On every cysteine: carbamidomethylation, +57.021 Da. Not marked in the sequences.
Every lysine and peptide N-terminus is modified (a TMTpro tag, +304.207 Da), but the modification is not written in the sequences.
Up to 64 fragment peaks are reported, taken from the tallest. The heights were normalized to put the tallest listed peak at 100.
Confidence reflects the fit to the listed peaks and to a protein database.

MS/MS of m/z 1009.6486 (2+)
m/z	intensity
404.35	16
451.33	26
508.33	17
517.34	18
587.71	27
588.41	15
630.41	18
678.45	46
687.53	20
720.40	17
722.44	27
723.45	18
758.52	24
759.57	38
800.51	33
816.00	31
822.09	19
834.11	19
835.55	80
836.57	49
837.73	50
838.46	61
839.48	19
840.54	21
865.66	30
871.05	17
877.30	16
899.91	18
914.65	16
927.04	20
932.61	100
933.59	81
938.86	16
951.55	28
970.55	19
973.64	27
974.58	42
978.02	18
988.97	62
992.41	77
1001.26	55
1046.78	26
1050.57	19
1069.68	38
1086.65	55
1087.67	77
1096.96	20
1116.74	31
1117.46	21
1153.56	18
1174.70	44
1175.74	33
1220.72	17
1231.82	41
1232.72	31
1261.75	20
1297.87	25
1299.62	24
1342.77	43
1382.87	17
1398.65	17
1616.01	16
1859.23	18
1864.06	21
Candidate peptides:
1. VIIQSQLPIGTLK 0.50
2. VILQSQLPIGTLK 0.50
The I/L forms fit the peaks equally well.
Observed mass: 2017.283 Da
Peak labels for the first candidate: y1 at 451.33, y4 at 722.44, y5 at 835.55, y6 at 932.61, y8 2+ at 587.71, b1 at 404.35, b2 at 517.34, b3 at 630.41, b4 at 758.52, b6 at 973.64, b7 at 1086.65, y6-H2O at 914.65, b7-NH3 at 1069.68, y5 13C at 836.57

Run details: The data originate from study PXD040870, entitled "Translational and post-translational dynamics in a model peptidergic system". Species sampled: Rattus norvegicus. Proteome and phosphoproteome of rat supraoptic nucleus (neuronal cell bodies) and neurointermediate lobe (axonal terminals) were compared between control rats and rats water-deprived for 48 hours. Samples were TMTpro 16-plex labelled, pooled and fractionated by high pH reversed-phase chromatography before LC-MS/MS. Proteolysis was carried out with trypsin. Spectra were acquired by CID fragmentation; the instrument was Orbitrap Fusion Lumos. The fragment scans are low resolution (about ±0.5 m/z).